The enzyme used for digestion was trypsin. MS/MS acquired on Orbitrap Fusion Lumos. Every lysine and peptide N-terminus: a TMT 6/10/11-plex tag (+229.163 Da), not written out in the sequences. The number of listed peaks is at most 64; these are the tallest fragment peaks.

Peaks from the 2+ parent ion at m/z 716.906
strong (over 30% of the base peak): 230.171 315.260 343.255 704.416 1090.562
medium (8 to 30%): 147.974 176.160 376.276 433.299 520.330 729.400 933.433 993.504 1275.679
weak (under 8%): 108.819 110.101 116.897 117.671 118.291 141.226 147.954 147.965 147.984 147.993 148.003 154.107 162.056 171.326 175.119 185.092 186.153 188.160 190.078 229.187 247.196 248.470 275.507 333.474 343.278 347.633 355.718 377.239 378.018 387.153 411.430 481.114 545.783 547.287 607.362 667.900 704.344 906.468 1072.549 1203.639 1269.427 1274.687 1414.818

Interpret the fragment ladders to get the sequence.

The precursor ion (m/z 716.906, charge 2+) has a neutral mass of 1431.797 Da.

y ions read from the C-terminal end; the starting point is water plus a proton (19.018):
y1 376.276: +357.258 = K(+229.16)
y2 433.299: +57.023 = G
y3 520.330: +87.031 = S
y4 607.362: +87.032 = S
y5 704.416: +97.054 = P
y7 906.468: +202.052 = a mass that would fit D + S
y8 993.504: +87.036 = S
y9 1090.562: +97.058 = P
MH+ - last y ion: 342.24 = L/I with the terminal +229.16

For the b series, read from the N-terminus and start from a proton (1.007):
b1 343.255: +342.248 = L/I with the terminal +229.16
b ion 729.400: +386.145 = an open gap

What the steps support is LPS<gap 202.052>PSSGK; they leave the rest open. Leu and Ile weigh the same, so both are written L.

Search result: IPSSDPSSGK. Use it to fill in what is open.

202.052 Da is SD, whose residues add up to 202.059.
Total: 1431.798 Da calculated, 1431.797 Da from the precursor.

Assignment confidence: 0.99
Marked peaks:
- internal PS, 185.092
- intact tag, 230.171
- a1, 315.260
- b1, 343.255
- y1, 376.276
- internal PSSD, 387.153
- y2, 433.299
- y3, 520.330
- y9^2+, 545.783
- y4, 607.362
- y5, 704.416
- b5, 729.400
- y7, 906.468
- y8, 993.504
- y9-H2O, 1072.549
- y9, 1090.562